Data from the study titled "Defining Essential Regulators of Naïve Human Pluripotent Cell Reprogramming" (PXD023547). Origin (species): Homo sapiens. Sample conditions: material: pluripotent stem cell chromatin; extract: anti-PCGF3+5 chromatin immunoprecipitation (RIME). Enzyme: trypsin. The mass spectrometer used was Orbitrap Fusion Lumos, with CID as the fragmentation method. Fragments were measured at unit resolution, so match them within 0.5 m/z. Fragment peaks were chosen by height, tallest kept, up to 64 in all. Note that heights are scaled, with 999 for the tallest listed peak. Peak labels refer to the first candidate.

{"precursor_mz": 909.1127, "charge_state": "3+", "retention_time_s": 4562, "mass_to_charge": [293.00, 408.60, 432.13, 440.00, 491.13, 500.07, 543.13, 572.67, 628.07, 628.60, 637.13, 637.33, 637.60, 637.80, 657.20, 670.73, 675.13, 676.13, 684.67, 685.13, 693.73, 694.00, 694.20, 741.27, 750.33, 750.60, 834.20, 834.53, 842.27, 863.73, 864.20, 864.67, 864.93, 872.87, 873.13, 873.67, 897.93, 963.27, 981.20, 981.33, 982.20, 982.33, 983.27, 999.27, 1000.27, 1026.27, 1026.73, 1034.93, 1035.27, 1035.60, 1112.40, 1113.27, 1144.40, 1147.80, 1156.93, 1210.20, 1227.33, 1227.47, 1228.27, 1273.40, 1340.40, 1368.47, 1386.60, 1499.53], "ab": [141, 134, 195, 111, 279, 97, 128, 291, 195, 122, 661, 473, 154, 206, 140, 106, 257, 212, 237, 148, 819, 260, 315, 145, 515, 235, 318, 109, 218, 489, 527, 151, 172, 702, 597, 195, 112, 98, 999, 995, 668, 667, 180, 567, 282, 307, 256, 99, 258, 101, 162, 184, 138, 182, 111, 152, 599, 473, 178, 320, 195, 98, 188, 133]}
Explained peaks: -
Ranking: not identified
Measured neutral mass: 2724.316 Da